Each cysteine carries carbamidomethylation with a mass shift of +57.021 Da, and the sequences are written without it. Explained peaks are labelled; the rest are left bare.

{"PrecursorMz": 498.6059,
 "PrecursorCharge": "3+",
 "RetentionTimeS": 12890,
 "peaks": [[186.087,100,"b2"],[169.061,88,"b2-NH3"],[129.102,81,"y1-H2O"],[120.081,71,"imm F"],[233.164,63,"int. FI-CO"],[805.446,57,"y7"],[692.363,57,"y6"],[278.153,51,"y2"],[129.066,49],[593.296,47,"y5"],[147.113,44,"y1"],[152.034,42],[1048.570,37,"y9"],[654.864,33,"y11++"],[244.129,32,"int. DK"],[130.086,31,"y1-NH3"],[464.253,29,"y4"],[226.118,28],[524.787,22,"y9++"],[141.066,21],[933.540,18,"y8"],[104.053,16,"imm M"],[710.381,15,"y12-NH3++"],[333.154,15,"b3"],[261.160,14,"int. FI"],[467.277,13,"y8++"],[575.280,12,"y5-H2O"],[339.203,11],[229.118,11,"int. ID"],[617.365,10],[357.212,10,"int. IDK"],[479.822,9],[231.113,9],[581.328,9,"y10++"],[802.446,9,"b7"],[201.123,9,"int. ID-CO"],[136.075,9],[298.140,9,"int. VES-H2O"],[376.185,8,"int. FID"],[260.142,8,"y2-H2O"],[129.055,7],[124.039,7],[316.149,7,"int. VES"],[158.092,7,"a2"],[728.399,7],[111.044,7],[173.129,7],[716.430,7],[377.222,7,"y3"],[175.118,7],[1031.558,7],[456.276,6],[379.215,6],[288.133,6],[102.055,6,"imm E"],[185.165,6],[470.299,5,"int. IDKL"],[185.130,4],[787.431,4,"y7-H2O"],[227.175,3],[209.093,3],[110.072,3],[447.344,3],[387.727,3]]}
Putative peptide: GQFIDKLVESVMK
Probability correct: 99%
Mods: none | Formula: C67H112N16O20S | Monoisotopic mass: 1492.7960 Da | Precursor error: -0.1 ppm | Taxon: Homo sapiens | Precursor neutral mass: 1492.796 Da

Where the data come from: The sample analysed here came from Homo sapiens. Recorded for this sample: material: ejaculated spermatozoa. Which fragmentation method? HCD.